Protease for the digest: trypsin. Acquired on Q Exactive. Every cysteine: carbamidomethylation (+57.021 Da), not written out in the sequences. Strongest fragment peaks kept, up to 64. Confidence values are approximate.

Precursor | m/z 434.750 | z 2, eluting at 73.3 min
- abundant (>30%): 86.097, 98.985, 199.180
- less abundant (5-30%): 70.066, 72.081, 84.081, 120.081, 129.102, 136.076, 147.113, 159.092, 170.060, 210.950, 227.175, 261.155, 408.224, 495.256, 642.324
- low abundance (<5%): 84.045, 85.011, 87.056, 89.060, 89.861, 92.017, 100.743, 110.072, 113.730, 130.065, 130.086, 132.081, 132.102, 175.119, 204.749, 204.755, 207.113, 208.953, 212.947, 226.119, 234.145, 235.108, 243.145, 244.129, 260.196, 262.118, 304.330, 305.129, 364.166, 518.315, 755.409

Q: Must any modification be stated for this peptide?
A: Modifications to report: none.

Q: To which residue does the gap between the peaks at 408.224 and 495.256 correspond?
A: Between the peaks lies a gap of 87.032, matching serine (S), for which the residue mass is 87.032.

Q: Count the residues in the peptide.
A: Number of residues: 7.

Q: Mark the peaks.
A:
y1 +K	147.113
y2 +N	261.155
y3 +F	408.224
y4 +S	495.256
y5 +F	642.324
y6 +L	755.409
b2 +LL	227.175
y1-H2O	129.102
y1-NH3	130.086
y2-H2O	243.145
y2-NH3	244.129
a2	199.180
int(FS-CO)	207.113
int(FS)	235.108
int(FN)	262.118
imm K-NH3	84.081
imm L/I	86.097
imm N	87.056
imm F	120.081

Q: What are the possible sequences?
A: LLFSFNK
Match probability: 0.99

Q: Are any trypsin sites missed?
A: Count: 0.

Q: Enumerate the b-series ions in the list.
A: b2.

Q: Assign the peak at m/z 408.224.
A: The peak at m/z 408.224 comes from y3, that is, the last 3 residues (FNK), charge 1+.